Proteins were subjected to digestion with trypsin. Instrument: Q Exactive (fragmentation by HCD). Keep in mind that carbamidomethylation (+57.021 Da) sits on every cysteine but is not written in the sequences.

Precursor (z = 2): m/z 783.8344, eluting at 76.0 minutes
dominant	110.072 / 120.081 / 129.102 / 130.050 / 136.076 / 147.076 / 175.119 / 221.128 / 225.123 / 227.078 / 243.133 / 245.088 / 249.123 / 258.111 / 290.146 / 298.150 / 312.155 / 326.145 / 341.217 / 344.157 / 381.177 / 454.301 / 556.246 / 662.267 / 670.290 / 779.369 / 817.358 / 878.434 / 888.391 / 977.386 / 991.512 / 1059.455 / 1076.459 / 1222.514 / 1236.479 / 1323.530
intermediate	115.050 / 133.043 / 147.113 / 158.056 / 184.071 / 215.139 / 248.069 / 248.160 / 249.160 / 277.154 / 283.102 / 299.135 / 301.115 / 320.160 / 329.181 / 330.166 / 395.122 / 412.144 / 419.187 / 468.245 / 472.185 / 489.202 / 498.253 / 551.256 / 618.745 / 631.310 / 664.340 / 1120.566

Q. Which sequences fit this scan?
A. (carb)-NSVYGDPCYGTYK [probable, 90%]

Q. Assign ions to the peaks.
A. 129.102: y1-H2O+, 133.043: Imm-C(cam), 136.076: Imm-Y, 147.113: y1+, 158.056: b1+, 227.078: b2-H2O+, 245.088: b2+, 320.160: VYG internal, 326.145: b3-H2O+, 344.157: b3+, 468.245: y4+, 631.310: y5+, 888.391: y7+

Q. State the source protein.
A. SUEL-type lectin domain-containing protein (NEMVEDRAFT_v1g142158, A7T1R6), residues 86 to 98 (other genes whose proteins hold it: 14).

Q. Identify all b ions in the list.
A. b1, b2 and b3.

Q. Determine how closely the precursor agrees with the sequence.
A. The error is +5.5 ppm relative to the theoretical m/z of 783.8301.

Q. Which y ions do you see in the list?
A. y1, y4, y5 and y7.